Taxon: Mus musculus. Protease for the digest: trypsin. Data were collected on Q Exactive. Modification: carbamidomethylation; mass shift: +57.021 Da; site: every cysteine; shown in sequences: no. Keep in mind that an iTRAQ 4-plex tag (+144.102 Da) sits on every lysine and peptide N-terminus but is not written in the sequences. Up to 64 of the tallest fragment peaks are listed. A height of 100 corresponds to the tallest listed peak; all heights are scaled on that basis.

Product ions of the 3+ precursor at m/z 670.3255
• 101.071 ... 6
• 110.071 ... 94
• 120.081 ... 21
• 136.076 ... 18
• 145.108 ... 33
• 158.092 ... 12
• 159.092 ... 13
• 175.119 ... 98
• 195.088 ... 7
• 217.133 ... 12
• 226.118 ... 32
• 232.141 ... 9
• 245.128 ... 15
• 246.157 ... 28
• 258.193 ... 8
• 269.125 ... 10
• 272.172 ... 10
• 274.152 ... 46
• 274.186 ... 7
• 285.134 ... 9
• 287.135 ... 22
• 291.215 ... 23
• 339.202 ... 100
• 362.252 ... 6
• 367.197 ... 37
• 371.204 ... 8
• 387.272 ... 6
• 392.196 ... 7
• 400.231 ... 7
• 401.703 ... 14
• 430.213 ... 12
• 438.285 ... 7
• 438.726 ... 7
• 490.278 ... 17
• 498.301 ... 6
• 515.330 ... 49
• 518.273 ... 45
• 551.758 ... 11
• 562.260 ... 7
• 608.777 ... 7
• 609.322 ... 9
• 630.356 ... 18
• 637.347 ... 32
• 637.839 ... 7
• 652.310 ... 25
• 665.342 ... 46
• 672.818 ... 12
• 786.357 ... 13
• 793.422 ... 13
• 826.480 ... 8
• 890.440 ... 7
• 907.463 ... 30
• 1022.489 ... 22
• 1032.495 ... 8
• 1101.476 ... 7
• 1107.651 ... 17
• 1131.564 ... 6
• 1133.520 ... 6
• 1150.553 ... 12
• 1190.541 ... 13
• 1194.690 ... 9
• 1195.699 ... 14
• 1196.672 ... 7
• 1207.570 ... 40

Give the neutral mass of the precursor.
In daltons, 2007.955, from (m/z − 1.00728) × 3.

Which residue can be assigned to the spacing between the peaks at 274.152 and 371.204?
For a gap of 97.052, the match is proline (P), with residue mass 97.053.

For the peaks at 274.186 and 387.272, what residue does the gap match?
The match is leucine or isoleucine (L/I): gap 113.086, residue mass 113.084.

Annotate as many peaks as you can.
mz,ion
175.12,y1 +R
274.19,y2 +V
387.27,y3 +L
515.33,y4 +Q
630.36,y5 +D
793.42,y6 +Y
907.46,y7 +N
1022.49,y8 +D
1150.55,y9 +Q
1207.57,y10 +G
672.82,y11++ +H
274.15,b1 +E
371.20,b2 +P
518.27,b3 +F
665.34,b4 +F
401.70,b5++ +H
430.21,b6++ +G
551.76,b8++ +QD
608.78,b9++ +N
158.09,y1-NH3
498.30,y4-NH3
890.44,y7-NH3
1133.52,y9-NH3
1190.54,y10-NH3
246.16,a1
490.28,a3
637.35,a4
195.09,int(HG)
217.13,int(PF-CO)
245.13,int(PF)
285.13,int(FH)
392.20,int(PFF)
101.07,immonium Q
110.07,immonium H
120.08,immonium F
136.08,immonium Y
145.11,intact tag

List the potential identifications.
EPFFHGQDNYDQLVR - 0.99

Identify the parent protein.
Casein kinase II subunit alpha' (Csnk2a2, O54833), residues 231 to 245.

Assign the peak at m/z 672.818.
m/z 672.818 is labelled y11++, which refers to the last 11 residues (HGQDNYDQLVR), charge 2+.

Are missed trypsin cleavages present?
Count: 0.

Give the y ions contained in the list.
y1, y2, y3, y4, y5, y6, y7, y8, y9, y10 and y11.